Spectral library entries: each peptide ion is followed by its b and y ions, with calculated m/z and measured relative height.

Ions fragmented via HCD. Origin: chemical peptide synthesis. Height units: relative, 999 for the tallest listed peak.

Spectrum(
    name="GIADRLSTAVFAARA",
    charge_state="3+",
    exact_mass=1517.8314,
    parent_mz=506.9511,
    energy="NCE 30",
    data={
    171.113: (110, "b2"),
    242.150: (40, "b3"),
    268.153: (60, "y5++"),
    317.193: (30, "y3"),
    317.687: (30, "y6++"),
    388.230: (260, "y4"),
    513.278: (20, "b5"),
    535.299: (689, "y5"),
    581.838: (60, "y11++"),
    634.367: (220, "y6"),
    639.352: (110, "y12++"),
    674.870: (999, "y13++"),
    705.404: (80, "y7"),
    713.394: (40, "b7"),
    715.399: (40, "b14++"),
    806.452: (30, "y8"),
    814.442: (70, "b8"),
    885.479: (240, "b9"),
    984.547: (70, "b10")
}
)

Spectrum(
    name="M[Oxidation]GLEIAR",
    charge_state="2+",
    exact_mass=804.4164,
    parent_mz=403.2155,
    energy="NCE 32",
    data={
    175.119: (330, "y1"),
    205.064: (240, "b2"),
    246.156: (310, "y2"),
    318.148: (150, "b3"),
    359.240: (460, "y3"),
    447.191: (10, "b4"),
    488.283: (999, "y4"),
    601.367: (250, "y5"),
    658.388: (420, "y6")
}
)

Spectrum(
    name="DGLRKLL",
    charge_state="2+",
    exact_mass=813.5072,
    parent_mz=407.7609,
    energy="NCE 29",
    data={
    132.102: (210, "y1"),
    173.056: (30, "b2"),
    245.186: (100, "y2"),
    285.672: (20, "b5++"),
    286.140: (10, "b3"),
    321.737: (40, "y5++"),
    342.214: (569, "b6++"),
    350.247: (999, "y6++"),
    373.281: (20, "y3"),
    442.241: (40, "b4"),
    529.382: (70, "y4"),
    570.336: (280, "b5"),
    642.466: (40, "y5"),
    683.420: (130, "b6"),
    699.488: (20, "y6")
}
)

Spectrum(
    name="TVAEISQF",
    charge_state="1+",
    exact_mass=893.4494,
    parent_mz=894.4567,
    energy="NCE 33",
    data={
    166.086: (20, "y1"),
    201.123: (539, "b2"),
    272.160: (500, "b3"),
    294.145: (120, "y2"),
    381.177: (120, "y3"),
    401.203: (999, "b4"),
    494.261: (30, "y4"),
    514.287: (90, "b5"),
    601.319: (30, "b6")
}
)

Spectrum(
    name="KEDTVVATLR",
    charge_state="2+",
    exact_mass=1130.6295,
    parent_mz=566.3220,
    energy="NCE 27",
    data={
    175.119: (140, "y1"),
    258.145: (150, "b2"),
    288.203: (30, "y2"),
    373.172: (300, "b3"),
    389.251: (100, "y3"),
    460.288: (330, "y4"),
    474.219: (60, "b4"),
    559.356: (789, "y5"),
    573.288: (180, "b5"),
    658.425: (310, "y6"),
    672.356: (80, "b6"),
    743.393: (40, "b7"),
    759.472: (450, "y7"),
    844.441: (30, "b8"),
    874.499: (909, "y8"),
    957.525: (30, "b9"),
    1003.542: (999, "y9")
}
)

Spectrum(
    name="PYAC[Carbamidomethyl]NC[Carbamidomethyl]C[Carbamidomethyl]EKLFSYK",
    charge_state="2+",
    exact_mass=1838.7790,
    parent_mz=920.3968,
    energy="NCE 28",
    data={
    147.113: (120, "y1"),
    261.123: (370, "b2"),
    310.176: (280, "y2"),
    332.160: (290, "b3"),
    397.208: (500, "y3"),
    492.191: (110, "b4"),
    544.277: (440, "y4"),
    648.762: (130, "b10++"),
    657.361: (200, "y5"),
    754.820: (260, "y11++"),
    765.812: (80, "b12++"),
    785.456: (140, "y6"),
    790.339: (999, "y12++"),
    871.870: (500, "y13++"),
    914.498: (70, "y7"),
    1055.338: (170, "b8"),
    1074.529: (80, "y8"),
    1183.433: (170, "b9"),
    1234.559: (110, "y9"),
    1296.517: (150, "b10"),
    1348.602: (250, "y10"),
    1443.585: (210, "b11"),
    1508.633: (220, "y11"),
    1530.617: (120, "b12"),
    1579.670: (300, "y12"),
    1693.681: (70, "b13")
}
)